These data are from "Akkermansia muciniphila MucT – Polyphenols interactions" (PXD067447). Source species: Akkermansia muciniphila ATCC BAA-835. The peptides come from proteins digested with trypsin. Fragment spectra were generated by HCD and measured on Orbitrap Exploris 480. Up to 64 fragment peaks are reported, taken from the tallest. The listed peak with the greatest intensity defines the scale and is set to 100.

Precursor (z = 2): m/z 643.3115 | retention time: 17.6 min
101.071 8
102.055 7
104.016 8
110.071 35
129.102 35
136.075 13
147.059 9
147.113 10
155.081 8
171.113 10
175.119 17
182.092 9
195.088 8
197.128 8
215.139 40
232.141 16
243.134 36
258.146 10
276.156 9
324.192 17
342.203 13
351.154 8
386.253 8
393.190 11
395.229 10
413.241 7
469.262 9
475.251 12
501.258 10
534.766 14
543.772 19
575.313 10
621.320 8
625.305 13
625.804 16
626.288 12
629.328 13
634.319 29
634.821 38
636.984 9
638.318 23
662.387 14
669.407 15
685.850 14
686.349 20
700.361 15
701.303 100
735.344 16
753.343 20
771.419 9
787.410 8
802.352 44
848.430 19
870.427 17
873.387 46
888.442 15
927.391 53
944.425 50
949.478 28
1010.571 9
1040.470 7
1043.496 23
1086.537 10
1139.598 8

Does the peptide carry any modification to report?
No, there is none to report.

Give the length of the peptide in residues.
13 residues in total.

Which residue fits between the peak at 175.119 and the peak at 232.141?
Between the peaks lies a gap of 57.022, matching glycine (G), for which the residue mass is 57.021.

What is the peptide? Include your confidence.
EIVAATPCGPDGR, probability 99%

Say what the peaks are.
a1 (102.055) | int GP (155.081) | int VA (171.113) | y1 (175.119) | a2 (215.139) | y2 (232.141) | b2 (243.134) | b3-H2O (324.192) | b3 (342.203) | y7 2+ (351.154) | b4-H2O (395.229) | b4 (413.241) | y7 (701.303) | y8 (802.352) | y9 (873.387) | y10-NH3 (927.391) | y10 (944.425) | y11 (1043.496)
Another precursor seems to contribute: QAHTLNIDMSR/2 at m/z 643.32, with y3 (393.190) | y6 (735.344) | y7 (848.430) | y8 (949.478) | y9 (1086.537)